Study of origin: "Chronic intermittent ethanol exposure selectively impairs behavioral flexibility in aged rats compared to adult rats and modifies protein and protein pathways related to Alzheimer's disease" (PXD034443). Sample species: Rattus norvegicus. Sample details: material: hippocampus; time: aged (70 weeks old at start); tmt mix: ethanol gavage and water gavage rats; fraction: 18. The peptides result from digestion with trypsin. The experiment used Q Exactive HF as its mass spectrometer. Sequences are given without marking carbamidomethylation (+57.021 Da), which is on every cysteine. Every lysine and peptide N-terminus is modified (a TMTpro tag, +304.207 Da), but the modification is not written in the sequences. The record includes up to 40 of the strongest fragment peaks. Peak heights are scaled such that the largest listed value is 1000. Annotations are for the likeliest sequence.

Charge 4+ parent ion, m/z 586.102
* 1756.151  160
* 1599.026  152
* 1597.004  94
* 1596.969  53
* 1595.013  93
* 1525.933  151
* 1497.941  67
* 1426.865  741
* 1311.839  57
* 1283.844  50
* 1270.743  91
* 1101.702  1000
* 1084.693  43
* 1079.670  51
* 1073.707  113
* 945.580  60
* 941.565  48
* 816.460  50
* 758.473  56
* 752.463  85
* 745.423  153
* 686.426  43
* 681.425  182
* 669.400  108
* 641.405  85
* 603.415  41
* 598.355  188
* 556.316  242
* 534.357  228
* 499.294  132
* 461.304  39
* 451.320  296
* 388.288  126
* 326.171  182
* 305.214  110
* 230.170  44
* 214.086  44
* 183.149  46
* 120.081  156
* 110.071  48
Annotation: 110.071 = immonium H, 120.081 = immonium F, 305.214 = tag ion, 326.171 = PLD internal, 451.320 = y1, 499.294 = b2, 534.357 = y2-CH4SO, 556.316 = b3, 598.355 = y2, 603.415 = GLK internal, 641.405 = a4, 669.400 = b4, 681.425 = y3-CH4SO, 745.423 = y3, 752.463 = y4-CH4SO, 758.473 = KPLD internal, 816.460 = y4, 1073.707 = a5, 1101.702 = b5, 1283.844 = a7, 1311.839 = b7, 1426.865 = b8, 1497.941 = a9, 1525.933 = b9, 1596.969 = b10
Top hit: GHGLKPLDVAFM[Oxidation]K, 0.99
Monoisotopic mass: 2340.3809 Da; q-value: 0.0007; Precursor neutral mass: 2340.379 Da; Residues the ladder does not order: G1-H2, P6-L7